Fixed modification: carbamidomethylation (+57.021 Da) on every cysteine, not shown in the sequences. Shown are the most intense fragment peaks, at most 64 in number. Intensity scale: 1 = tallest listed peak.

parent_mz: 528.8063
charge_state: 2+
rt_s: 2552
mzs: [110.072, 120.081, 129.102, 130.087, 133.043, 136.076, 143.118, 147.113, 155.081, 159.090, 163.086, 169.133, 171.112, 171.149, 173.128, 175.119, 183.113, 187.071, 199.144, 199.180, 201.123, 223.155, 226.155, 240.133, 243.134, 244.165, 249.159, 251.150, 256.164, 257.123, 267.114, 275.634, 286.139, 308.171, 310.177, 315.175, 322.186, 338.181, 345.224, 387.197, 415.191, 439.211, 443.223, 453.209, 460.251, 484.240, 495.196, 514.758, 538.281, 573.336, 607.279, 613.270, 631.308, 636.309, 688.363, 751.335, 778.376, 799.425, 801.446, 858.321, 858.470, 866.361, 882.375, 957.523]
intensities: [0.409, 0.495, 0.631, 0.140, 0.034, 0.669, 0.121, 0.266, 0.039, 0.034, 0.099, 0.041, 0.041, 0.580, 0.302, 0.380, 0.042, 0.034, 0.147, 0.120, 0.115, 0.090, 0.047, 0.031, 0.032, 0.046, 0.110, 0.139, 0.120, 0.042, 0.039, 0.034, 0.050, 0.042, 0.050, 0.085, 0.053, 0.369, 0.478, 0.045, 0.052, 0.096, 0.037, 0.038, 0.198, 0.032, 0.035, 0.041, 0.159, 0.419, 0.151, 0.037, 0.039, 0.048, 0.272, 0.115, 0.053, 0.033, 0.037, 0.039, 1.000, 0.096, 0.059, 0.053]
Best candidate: VVGIDLDGIR [99%]
Chemical formula: C46H81N13O15 | Theoretical neutral mass: 1055.5975 Da | Precursor error: +0.5 ppm | Order not shown by the fragments: G8-I9
Ion assignments: 175.119: y1 +R | 345.224: y3 +GI | 460.251: y4 +D | 573.336: y5 +L | 688.363: y6 +D | 801.446: y7 +I | 858.470: y8 +G | 199.144: b2 +VV | 256.164: b3 +G | 443.223: y4-NH3 | 171.149: a2 | 286.139: GID internal
Further peaks fit a co-eluting peptide: HIGMVYSGMGPDYR/3 at m/z 528.24, with 251.150: b2 | 308.171: b3 | 338.181: y2 | 439.211: b4 | 453.209: y3 | 538.281: b5 | 607.279: y5 | 882.375: y8

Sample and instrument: Taxon: Apis mellifera. The study asks why honey bees selected for royal jelly production raise far more queens, focusing on sensory differences in nurse bees. Antennal proteomes of nurse bees from unselected Italian bees and royal jelly bees (3 colonies each) were compared by label-free quantification. Nurse bee antennae homogenized in liquid nitrogen, urea/thiourea/CHAPS lysis, trypsin digestion, high pH reversed-phase fractionation into 7 fractions; nano-LC-MS/MS on Q Exactive HF with EASY-nLC 1200; label-free quantification in PEAKS. The sample was digested using trypsin.